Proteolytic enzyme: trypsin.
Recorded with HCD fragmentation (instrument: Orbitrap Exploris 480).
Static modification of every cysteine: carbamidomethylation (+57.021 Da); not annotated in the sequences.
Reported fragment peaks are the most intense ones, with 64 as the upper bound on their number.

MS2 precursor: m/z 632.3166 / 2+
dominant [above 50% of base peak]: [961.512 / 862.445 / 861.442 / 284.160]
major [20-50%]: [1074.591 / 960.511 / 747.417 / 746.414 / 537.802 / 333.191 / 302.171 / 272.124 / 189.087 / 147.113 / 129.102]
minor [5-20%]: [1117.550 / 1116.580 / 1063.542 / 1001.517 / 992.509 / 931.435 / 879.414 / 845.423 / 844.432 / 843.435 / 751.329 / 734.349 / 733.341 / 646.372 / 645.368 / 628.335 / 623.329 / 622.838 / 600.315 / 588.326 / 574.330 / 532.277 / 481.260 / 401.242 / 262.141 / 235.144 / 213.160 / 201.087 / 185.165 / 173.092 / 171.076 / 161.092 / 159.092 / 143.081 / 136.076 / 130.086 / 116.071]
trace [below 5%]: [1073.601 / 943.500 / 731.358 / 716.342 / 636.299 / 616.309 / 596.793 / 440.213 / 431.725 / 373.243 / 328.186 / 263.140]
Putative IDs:
- AEALKDSTDWK | 99%
Modifications: none
Formula: C55H86N14O20
Monoisotopic mass: 1262.6143 Da
Mass error: +3.5 ppm
Matched intensity: 23%
Backbone bonds with an ion: 8 of 10
Precursor neutral mass: 1262.619 Da
Ions assigned: y_1 147.11, y_2 333.19, y_5 636.30, y_6 751.33, y_7 879.41, y_7^2+ 440.21, y_8 992.51, y_9 1063.54, y_9^2+ 532.28, y_10^2+ 596.79, b_2 201.09, b_3 272.12, b_6 628.34, b_9 931.44, y_1-H2O 129.10, y_1-NH3 130.09, a_2 173.09, Imm-W 159.09
Likely interfering peptide: STLVDTAGRVDK, 2+, precursor 631.34. Ions: b_2 189.09, y_2 262.14, b_3 302.17, b_4 401.24, y_5 574.33, y_6 645.37, y_7 746.41, y_8 861.44, y_9 960.51, y_10 1073.60